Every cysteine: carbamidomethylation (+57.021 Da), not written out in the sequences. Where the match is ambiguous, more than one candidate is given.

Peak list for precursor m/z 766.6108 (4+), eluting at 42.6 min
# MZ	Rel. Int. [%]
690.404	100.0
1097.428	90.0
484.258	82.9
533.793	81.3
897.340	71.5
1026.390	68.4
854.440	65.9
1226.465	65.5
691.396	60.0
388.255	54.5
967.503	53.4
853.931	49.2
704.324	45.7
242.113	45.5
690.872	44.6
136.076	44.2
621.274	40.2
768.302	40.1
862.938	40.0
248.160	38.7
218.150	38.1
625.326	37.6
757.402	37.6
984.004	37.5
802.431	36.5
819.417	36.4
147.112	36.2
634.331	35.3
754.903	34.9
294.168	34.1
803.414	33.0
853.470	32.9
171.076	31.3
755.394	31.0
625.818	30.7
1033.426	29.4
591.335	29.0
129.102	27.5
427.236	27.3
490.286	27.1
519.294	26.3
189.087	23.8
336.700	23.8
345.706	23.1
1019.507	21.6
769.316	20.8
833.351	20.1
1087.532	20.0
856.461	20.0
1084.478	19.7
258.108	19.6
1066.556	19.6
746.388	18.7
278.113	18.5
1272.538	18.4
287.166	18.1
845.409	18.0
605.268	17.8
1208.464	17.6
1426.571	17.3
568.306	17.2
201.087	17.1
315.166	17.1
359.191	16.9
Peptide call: RHPVTVYNVSNLQESLEAEEM[Oxidation]DEETK (near certain)
Calculated mass: 3062.4139 Da; Error: +0.1 ppm; Cleavages seen: 20 of 25; Protein's organism: Homo sapiens; Observed mass: 3062.414 Da
Fragment annotation: 129.10: y1-H2O+, 136.08: Imm-Y, 147.11: y1+, 201.09: int. EA, 248.16: y2+, 258.11: int. QE, 278.11: int. YN, 287.17: b5-H2O++, 294.17: b2+, 315.17: int. SNL, 336.70: b6-H2O++, 345.71: b6++, 359.19: y3-H2O+, 427.24: b7++, 484.26: b8++, 490.29: b4+, 533.79: b9++, 568.31: b10-H2O++, 591.34: b5+, 621.27: y5+, 625.33: b11-H2O++, 625.82: b11-NH3++, 634.33: b11++, 690.40: b6+, 690.87: b12++, 746.39: b13-NH3++, 754.90: b13++, 768.30: y6+, 769.32: y13-H2O++, 819.42: b14++, 833.35: y14-H2O++, 853.47: b7+, 853.93: b15-H2O++, 854.44: b15-H2O++ 13C, 862.94: b15++, 897.34: y7+, 967.50: b8+, 984.00: b17++, 1019.51: b18++, 1026.39: y8+, 1033.43: y9-CH4SO+, 1097.43: y9+, 1208.46: y10-H2O+, 1226.47: y10+, 1426.57: y12+

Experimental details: Sample source (organism): Homo sapiens. Enzyme used for proteolysis: trypsin. Fragmentation was carried out by HCD.